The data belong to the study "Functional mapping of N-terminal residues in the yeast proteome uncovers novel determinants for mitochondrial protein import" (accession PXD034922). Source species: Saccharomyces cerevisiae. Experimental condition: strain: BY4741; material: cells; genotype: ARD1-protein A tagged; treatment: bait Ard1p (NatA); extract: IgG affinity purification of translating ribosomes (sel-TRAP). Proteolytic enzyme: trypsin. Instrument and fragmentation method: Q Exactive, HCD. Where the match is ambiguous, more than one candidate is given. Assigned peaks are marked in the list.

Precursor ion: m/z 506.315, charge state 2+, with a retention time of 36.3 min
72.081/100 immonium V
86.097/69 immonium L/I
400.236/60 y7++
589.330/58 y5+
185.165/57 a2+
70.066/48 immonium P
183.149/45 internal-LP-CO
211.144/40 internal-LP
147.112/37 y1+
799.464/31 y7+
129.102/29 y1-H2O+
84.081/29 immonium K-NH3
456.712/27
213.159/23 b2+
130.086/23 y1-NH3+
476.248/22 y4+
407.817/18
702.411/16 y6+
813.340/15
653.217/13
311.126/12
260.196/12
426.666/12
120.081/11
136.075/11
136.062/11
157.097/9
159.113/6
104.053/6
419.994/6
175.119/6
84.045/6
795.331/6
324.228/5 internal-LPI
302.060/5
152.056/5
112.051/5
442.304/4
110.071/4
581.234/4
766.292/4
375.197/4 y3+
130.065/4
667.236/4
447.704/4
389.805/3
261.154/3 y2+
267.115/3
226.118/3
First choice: VLPIITNNK (confidence 99%)
Formula: C46H82N12O13
Matched intensity: 75%
Cleavages seen: 7 of 8
Residues the ladder does not order: V1-L2